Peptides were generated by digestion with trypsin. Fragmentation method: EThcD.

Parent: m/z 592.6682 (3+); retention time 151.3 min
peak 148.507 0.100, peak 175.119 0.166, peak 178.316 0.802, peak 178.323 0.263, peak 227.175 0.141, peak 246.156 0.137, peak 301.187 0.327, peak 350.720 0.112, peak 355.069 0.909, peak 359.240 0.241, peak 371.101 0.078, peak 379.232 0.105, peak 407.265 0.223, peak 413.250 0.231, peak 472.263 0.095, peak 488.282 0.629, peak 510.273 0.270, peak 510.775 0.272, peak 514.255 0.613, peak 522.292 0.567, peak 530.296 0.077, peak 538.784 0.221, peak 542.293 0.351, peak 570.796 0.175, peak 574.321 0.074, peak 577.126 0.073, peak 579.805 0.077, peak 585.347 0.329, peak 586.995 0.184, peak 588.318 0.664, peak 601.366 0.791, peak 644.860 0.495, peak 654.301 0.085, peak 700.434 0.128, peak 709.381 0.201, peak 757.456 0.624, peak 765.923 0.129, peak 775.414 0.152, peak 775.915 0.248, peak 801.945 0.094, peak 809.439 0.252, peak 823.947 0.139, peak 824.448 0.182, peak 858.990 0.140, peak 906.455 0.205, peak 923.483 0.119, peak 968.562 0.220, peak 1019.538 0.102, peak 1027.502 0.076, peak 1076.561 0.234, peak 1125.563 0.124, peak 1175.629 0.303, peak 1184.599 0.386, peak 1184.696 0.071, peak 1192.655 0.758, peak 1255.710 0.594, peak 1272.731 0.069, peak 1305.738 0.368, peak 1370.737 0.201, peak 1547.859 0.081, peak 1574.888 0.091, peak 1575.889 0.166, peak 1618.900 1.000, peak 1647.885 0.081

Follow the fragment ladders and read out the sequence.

Precursor record: m/z 592.6682 | charge 3+ | neutral mass 1774.983 Da.

The y ions, taken from the C-terminus, build up from water plus a proton (19.018):
y1 175.119: +156.101 = R
y2 246.156: +71.037 = A
y3 359.240: +113.084 = L/I
y4 488.282: +129.042 = E
y5 601.366: +113.084 = L/I
y6 700.434: +99.068 = V
y7 757.456: +57.022 = G
y? 1184.696: +427.240 = an open gap
MH+ exceeds the last y ion by 591.29, corresponding to an open gap

b ions, from the N-terminus, starting at a proton (1.007):
b2 227.175: +226.168 = possibly L/I + L/I
b? 906.455: +679.280 = an open gap
b? 1019.538: +113.083 = L/I
b? 1076.561: +57.023 = G
b? 1175.629: +99.068 = V

Across the two ladders, b 227.175 to the complement of y 1184.696: 365.13 = an open gap
Across the two ladders, b 906.455 to the complement of y 1184.696: 314.15 = a gap that could be Q + W

Partial sequence: {226.168}{365.13}{314.15}LGVLELAR. I and L are not distinguished.

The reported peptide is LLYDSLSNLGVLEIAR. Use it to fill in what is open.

226.168 = LL (calculated 226.168)
365.13 = YDS (calculated 365.122)
314.15 = LSN (calculated 314.159)
The whole peptide comes to 1774.983 Da, against 1774.983 measured.

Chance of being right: 0.99
Annotation: 1618.900 c15, 601.366 y5, 1192.655 c11, 488.282 y4, 757.456 y7, 1255.710 z12, 522.292 c4, 1305.738 c12, 585.347 z5, 301.187 y5^2, 1175.629 b11, 809.439 c7, 775.915 y14^2 iso1, 359.240 y3, 1076.561 b10, 407.265 c3, 968.562 z9, 906.455 b8, 1370.737 z13, 586.995 precursor-NH3^3, 824.448 z15^2 iso1, 175.119 y1, 775.414 y14^2, 227.175 b2, 823.947 z15^2, 246.156 y2, 700.434 y6, 923.483 c8, 350.720 y6^2, 379.232 y7^2, 1019.538 b9, 472.263 z4, 1547.859 c14, 1647.885 z15+H, 1184.696 y11